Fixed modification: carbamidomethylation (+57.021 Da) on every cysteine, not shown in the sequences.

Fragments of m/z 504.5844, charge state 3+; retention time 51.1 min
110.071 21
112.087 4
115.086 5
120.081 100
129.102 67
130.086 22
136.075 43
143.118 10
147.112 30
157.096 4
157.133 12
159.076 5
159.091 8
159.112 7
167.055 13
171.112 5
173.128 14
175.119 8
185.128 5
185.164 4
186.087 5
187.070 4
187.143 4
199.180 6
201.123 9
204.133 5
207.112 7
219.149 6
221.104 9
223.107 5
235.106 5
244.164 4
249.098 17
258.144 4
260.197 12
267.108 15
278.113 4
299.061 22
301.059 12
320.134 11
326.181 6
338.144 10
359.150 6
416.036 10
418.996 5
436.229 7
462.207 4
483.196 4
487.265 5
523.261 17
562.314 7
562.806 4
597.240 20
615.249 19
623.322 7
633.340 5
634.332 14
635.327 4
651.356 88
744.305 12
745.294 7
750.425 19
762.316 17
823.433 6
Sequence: EHAYNFVFNRSK (confident, 99%)
Calculated monoisotopic mass: 1510.7317 Da
Mass error: -0.2 ppm
Bonds covered: 6 of 11
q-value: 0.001
Annotation:
110.071 21 Imm-H
112.087 4 Imm-R-NH3
115.086 5 n/a
120.081 100 Imm-F
129.102 67 y1-H2O
130.086 22 y1-NH3
136.075 43 Imm-Y
143.118 10 n/a
147.112 30 y1
157.096 4 n/a
157.133 12 n/a
159.076 5 n/a
159.091 8 n/a
159.112 7 n/a
167.055 13 n/a
171.112 5 n/a
173.128 14 n/a
175.119 8 n/a
185.128 5 n/a
185.164 4 n/a
186.087 5 n/a
187.070 4 n/a
187.143 4 n/a
199.180 6 n/a
201.123 9 n/a
204.133 5 n/a
207.112 7 AY-CO internal
219.149 6 n/a
221.104 9 n/a
223.107 5 n/a
235.106 5 AY internal
244.164 4 n/a
249.098 17 b2-H2O
258.144 4 n/a
260.197 12 n/a
267.108 15 b2
278.113 4 YN internal
299.061 22 n/a
301.059 12 n/a
320.134 11 b3-H2O
326.181 6 y5^2
338.144 10 b3
359.150 6 n/a
416.036 10 n/a
418.996 5 n/a
436.229 7 n/a
462.207 4 n/a
483.196 4 b4-H2O
487.265 5 y4-NH3
523.261 17 n/a
562.314 7 n/a
562.806 4 n/a
597.240 20 b5-H2O
615.249 19 b5
623.322 7 y10^2
633.340 5 y5-H2O
634.332 14 y5-NH3
635.327 4 n/a
651.356 88 y5
744.305 12 b6-H2O
745.294 7 b6-NH3
750.425 19 y6
762.316 17 b6
823.433 6 n/a

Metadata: Cleaved with trypsin. Which instrument and fragmentation? Q Exactive Plus and HCD.